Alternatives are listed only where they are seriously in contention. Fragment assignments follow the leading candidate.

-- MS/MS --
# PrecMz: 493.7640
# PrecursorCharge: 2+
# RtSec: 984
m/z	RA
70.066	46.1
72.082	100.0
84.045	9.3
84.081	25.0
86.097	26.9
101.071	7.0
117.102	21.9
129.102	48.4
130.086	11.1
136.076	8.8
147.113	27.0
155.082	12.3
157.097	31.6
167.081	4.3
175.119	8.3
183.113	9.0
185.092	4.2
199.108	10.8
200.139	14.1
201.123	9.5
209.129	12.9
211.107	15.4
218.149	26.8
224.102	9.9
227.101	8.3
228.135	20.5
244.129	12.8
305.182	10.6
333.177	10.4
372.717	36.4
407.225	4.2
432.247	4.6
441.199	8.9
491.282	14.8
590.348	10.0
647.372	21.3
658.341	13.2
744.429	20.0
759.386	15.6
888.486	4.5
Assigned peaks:
* 147.113 = y1
* 218.149 = y2
* 333.177 = y3
* 432.247 = y4
* 658.341 = y6
* 759.386 = y7
* 228.135 = b2
* 129.102 = y1-H2O
* 130.086 = y1-NH3
* 201.123 = y2-NH3
* 211.107 = b2-NH3
* 200.139 = a2
* 199.108 = internal TP
* 227.101 = internal PE
* 441.199 = internal PEVD
* 70.066 = Imm-P
* 72.082 = Imm-V
* 84.045 = Imm-E-H2O
* 84.081 = Imm-K-NH3
* 101.071 = Imm-Q
Possible peptides:
1. VQTPEVDAK (prob. 99%)
Elemental formula: C42H71N11O16
Calculated mass: 985.5080 Da
Error: +5.5 ppm
Cleavages seen: 6 of 8
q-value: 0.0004
Protein's organism: Felis catus
Residues the ladder does not order: V1-Q2, P4-E5
Looks chimeric with: VGSPGVSVSAK/2 at m/z 494.28, with b2 157.097, b3 244.129, y3 305.182, y5 491.282, y6 590.348, y7 647.372, y8 744.429

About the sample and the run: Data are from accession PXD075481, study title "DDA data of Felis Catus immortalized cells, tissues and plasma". Material from Felis catus was analysed. Experimental condition: material: brain tissue; health: healthy. Enzyme: trypsin. The measurements used Q Exactive HF as the mass spectrometer and HCD for fragmentation.